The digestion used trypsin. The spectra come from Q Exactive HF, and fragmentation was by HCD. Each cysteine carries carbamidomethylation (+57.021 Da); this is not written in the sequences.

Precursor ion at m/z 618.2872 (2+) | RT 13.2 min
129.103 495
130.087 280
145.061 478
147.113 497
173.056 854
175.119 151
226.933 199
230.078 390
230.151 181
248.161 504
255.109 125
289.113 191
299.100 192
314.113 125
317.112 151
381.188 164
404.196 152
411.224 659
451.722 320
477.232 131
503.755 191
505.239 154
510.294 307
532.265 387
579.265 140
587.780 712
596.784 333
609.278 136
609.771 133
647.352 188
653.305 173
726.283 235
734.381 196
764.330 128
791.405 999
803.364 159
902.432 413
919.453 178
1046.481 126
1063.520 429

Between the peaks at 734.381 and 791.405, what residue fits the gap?
The gap comes to 57.024. The residue that fits is glycine (G), residue mass 57.021.

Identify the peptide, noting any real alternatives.
(+43.01)-EGSQGSHVYTK
Assignment confidence: very likely
Also possible: none found

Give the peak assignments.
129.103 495 y_1-H2O+
130.087 280 y_1-NH3+
145.061 478 a_1+
147.113 497 y_1+
173.056 854 b_1+
175.119 151 ?
226.933 199 ?
230.078 390 b_2+
230.151 181 y_2-H2O+
248.161 504 y_2+
255.109 125 ?
289.113 191 a_3+
299.100 192 b_3-H2O+
314.113 125 ?
317.112 151 b_3+
381.188 164 internal-GSHV
404.196 152 ?
411.224 659 y_3+
451.722 320 y_8-NH3++
477.232 131 ?
503.755 191 y_9++
505.239 154 ?
510.294 307 y_4+
532.265 387 y_10++
579.265 140 ?
587.780 712 ?
596.784 333 ?
609.278 136 prec-H2O++
609.771 133 prec-NH3++
647.352 188 y_5+
653.305 173 ?
726.283 235 b_7+
734.381 196 y_6+
764.330 128 ?
791.405 999 y_7+
803.364 159 ?
902.432 413 y_8-NH3+
919.453 178 ?
1046.481 126 y_10-NH3+
1063.520 429 y_10+

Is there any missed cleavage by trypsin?
No, none.

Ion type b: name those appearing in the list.
b1, b2, b3 and b7.

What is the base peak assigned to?
The ion observed at m/z 791.405 is y_7+. It represents the last 7 residues (GSHVYTK), charge 1+.